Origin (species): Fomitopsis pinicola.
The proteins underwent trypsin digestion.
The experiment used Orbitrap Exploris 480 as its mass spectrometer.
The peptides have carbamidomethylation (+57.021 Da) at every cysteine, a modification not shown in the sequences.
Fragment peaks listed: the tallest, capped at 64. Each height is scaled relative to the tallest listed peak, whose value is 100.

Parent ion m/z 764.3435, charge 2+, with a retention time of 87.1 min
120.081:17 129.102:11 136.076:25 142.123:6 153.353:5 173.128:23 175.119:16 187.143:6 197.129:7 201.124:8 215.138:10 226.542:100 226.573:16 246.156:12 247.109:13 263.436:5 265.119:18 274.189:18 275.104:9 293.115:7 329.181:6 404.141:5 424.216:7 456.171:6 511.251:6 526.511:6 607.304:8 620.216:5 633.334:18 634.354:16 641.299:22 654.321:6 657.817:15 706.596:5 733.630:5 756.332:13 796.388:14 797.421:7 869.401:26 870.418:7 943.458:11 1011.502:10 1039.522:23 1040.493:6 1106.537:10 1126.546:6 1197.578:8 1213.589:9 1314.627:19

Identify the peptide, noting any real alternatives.
1. EYEYFYPFDVR (very strong)

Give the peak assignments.
imm Y 136.076, y2 274.189, a2 265.119, y5 633.334, imm F 120.081, y1 175.119, y6 796.388, y7 943.458, y8 1106.537, b2-H2O 275.104, b2 293.115, b3-H2O 404.141

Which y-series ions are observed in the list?
y1, y2, y5, y6, y7 and y8.